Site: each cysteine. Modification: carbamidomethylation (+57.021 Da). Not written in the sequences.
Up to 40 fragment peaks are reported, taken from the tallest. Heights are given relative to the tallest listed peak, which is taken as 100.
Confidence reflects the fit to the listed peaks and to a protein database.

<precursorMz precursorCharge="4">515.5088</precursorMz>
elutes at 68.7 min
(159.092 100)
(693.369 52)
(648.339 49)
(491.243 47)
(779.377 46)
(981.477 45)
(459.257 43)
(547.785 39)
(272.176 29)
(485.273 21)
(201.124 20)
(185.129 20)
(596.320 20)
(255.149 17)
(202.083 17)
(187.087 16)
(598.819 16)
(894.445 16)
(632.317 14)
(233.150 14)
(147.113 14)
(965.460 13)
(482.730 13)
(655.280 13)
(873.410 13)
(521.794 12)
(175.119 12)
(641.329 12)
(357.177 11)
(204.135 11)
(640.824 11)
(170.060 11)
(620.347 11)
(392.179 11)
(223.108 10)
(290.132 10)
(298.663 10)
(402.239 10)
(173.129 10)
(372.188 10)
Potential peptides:
#1 KQDLYMWLSNSPHGPSAK (almost certain, 99%)
Chemical formula: C92H139N25O27S
Monoisotopic mass: 2057.9993 Da
Protein match: Ribosome biogenesis protein BRX1 homolog (BRIX1, Q8TDN6)
Residues: 123-140
Neutral mass: 2058.006 Da
Order not fixed by the main ion series: K1-D3, N10-S11, P15-A17
Matched peaks: y1 = 147.113; Imm-W = 159.092; y2-NH3 = 201.124; int. SN = 202.083; y6++ = 298.663; int. QDL = 357.177; b3 = 372.188; int. DLY = 392.179; y4 = 402.239; y5 = 459.257; y10-NH3++ = 482.730; b4 = 485.273; y10++ = 491.243; y11++ = 547.785; y6 = 596.320; y12-NH3++ = 632.317; y12++ = 640.824; y12++ isotope = 641.329; b5 = 648.339; y7 = 693.369; b6 = 779.377; y9 = 894.445; b7 = 965.460; y10 = 981.477

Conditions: Species of origin: Homo sapiens. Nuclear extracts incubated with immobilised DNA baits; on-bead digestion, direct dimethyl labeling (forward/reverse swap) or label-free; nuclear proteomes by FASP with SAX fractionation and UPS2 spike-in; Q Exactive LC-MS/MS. Proteins were subjected to digestion with trypsin. MS2 fragmentation method: HCD.